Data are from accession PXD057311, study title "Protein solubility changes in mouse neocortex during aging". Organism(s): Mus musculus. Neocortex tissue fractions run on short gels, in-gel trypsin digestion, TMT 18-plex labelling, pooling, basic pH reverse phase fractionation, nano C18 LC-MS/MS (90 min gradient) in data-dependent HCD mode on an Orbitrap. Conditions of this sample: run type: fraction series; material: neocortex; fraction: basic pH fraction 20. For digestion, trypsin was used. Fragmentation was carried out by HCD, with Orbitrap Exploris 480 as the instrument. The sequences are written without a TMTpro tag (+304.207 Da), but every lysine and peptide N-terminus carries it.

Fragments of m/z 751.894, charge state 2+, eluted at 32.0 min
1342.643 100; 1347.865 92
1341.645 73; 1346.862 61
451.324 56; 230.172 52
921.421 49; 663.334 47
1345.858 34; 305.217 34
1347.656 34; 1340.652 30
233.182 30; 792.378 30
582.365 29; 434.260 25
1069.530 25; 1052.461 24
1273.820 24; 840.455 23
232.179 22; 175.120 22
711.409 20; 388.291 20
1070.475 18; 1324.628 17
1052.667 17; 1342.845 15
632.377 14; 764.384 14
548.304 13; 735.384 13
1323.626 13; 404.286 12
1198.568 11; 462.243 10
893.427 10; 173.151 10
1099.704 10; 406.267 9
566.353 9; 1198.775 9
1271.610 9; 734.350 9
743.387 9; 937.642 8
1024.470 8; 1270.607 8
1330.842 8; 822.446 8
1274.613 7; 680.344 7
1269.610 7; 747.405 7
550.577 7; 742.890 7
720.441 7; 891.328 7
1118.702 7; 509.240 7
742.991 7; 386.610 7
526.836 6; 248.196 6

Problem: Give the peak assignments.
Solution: 305.217 (tag ion), 406.267 (a1), 434.260 (b1), 451.324 (y1), 548.304 (b2), 582.365 (y2), 663.334 (b3), 711.409 (y3), 742.890 (precursor-H2O^2+), 743.387 (precursor-NH3^2+), 764.384 (a4), 792.378 (b4), 822.446 (y4-H2O), 840.455 (y4), 893.427 (a5), 921.421 (b5), 1024.470 (a6), 1052.461 (b6), 1069.530 (y6)

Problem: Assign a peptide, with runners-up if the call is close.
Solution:
#1 ENDEEMK - very high

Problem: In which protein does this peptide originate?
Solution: Bromodomain-containing protein 1 (Brd1, G5E8P1), residues 510 to 516.

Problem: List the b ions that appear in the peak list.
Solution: b1, b2, b3, b4, b5 and b6.